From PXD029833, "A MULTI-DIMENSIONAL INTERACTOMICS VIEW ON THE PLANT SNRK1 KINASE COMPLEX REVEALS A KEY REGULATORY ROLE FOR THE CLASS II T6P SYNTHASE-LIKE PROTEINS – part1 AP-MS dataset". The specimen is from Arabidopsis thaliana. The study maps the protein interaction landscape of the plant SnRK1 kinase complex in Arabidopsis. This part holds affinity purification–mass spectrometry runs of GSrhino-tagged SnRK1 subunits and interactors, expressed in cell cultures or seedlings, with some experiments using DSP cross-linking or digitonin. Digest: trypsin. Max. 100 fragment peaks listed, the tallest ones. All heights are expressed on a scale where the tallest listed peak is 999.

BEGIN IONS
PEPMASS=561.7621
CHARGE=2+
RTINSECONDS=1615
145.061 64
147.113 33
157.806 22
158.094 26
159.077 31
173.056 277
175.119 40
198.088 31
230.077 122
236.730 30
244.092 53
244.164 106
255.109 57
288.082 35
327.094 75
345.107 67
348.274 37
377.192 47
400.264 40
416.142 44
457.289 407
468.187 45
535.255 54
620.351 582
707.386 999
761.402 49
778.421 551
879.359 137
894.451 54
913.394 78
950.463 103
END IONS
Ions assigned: y1 147.113 | y2 244.164 | y3 400.264 | y4 457.289 | y5 620.351 | y6 707.386 | y7 778.421 | y9 950.463 | b2 173.056 | b3 230.077 | b4 345.107 | b5 416.142 | b9 879.359 | y7-NH3 761.402 | b4-H2O 327.094 | a2 145.061 | int. AS 159.077 | int. GDA 244.092 | int. DGD 288.082 | int. YGR 377.192
Suggested sequence: GDGDASYGRPK, confident, 99%
PTMs: none; Molecular formula: C46H71N15O18; Cleavages seen: 9 of 10; Neutral mass: 1121.510 Da; Order not fixed by the main ion series: G1-D2